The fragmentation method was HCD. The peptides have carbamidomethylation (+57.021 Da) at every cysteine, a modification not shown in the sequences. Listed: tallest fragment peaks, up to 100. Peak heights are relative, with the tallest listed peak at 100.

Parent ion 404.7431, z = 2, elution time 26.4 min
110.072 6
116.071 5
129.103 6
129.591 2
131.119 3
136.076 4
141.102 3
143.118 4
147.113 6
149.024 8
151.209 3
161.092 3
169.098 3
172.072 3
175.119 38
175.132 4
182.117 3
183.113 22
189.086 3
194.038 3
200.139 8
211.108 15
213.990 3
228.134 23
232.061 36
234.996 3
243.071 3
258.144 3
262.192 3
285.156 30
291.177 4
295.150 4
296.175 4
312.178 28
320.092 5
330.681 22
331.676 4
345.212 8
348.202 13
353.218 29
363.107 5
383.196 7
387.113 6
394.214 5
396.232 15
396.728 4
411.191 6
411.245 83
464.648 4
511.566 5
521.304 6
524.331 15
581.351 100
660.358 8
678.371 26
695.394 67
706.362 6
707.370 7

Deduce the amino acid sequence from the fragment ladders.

The precursor, m/z 404.7431 with charge state 2+, has neutral mass 807.472 Da.

We read the y series from the C-terminus, starting from water plus a proton (19.018):
y1 175.119: +156.101 = R
y2 312.178: +137.059 = H
y3 411.245: +99.067 = V
y4 524.331: +113.086 = L/I
y5 581.351: +57.020 = G
y6 695.394: +114.043 = N
The gap from the last y ion to the whole peptide (MH+) is 113.08, which corresponds to L/I

b series | from N-terminus | start H+ (1.007):
b2 228.134: +227.127 = a gap (could be A + R, or L/I + N, or Q + V, in either order)
b3 285.156: +57.022 = G

Peptide: LNGIVHR | calculated mass: 807.472 Da. These steps cannot tell L from I.

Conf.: 0.99
Ions assigned:
175.119: y1
312.178: y2
411.245: y3
524.331: y4
581.351: y5
291.177: y5++
695.394: y6
348.202: y6++
228.134: b2
285.156: b3
295.150: y2-NH3
678.371: y6-NH3
211.108: b2-NH3
200.139: a2
396.232: prec-NH3++
172.072: NG internal
110.072: H immonium